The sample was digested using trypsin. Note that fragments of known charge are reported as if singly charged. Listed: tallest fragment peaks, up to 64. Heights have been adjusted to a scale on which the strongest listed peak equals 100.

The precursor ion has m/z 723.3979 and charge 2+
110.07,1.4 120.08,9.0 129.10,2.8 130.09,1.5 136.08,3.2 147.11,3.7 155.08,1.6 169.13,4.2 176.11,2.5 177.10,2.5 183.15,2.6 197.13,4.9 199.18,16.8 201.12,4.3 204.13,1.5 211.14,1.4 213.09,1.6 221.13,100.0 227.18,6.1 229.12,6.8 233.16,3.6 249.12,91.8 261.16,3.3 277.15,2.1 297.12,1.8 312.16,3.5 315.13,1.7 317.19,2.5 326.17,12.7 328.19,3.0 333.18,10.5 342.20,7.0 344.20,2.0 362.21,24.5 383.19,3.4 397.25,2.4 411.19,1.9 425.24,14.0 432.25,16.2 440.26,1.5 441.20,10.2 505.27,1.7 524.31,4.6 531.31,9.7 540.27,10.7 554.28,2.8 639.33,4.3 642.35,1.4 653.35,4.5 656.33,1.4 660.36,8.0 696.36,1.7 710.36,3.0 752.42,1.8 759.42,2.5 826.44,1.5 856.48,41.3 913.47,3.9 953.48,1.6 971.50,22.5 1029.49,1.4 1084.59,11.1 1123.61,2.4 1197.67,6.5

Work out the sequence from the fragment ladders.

Precursor m/z 723.3979 at 2+ works out to 1444.781 Da neutral mass.

y series, C-terminal end first, starting from the mass of water plus a proton (19.018):
y1 147.11: +128.09 = K
y2 204.13: +57.02 = G
y3 333.18: +129.05 = E
y4 432.25: +99.07 = V
y5 531.31: +99.06 = V
y6 660.36: +129.05 = E
y7 759.42: +99.06 = V
y8 856.48: +97.06 = P
y9 971.50: +115.02 = D
y10 1084.59: +113.09 = L/I
y11 1197.67: +113.08 = L/I
Last y ion to MH+: 248.12 = tentatively F + T, order unknown

In the b series, reading runs from the N-terminus and begins at a proton (1.007):
b2 249.12: +248.11 = tentatively F + T, order unknown
b3 362.21: +113.09 = L/I

Combined: [gap 248.11]LLDPVEVVEGK. These steps give only the mass of each gap. L is written for L/I.

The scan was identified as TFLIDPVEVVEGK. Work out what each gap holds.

Gap 248.11 -> TF (248.116)
The whole peptide comes to 1444.781 Da, against 1444.781 measured.

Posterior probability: 0.85
Lower-ranked matches: TFLIDPVEVVGEK (0.15)
Annotation, assuming the first: {"y1": 147.11, "y2": 204.13, "y3": 333.18, "y4": 432.25, "y5": 531.31, "y6": 660.36, "y7": 759.42, "y8": 856.48, "y9": 971.50, "y10": 1084.59, "y11": 1197.67, "b2": 249.12, "b3": 362.21, "y1-H2O": 129.10, "y1-NH3": 130.09, "y6-H2O": 642.35, "y9-H2O": 953.48, "b3-H2O": 344.20, "a2": 221.13, "PV-CO internal": 169.13, "PV internal": 197.13, "LI-CO internal": 199.18, "ID-CO internal": 201.12, "DP internal": 213.09, "LI internal": 227.18, "ID internal": 229.12, "FL-CO internal": 233.16, "FL internal": 261.16, "DPV internal": 312.16, "IDP internal": 326.17, "VEV internal": 328.19, "LID internal": 342.20, "IDPV internal": 425.24, "DPVE internal": 441.20, "PVEVV internal": 524.31, "PVEVVE internal": 653.35, "immonium F": 120.08}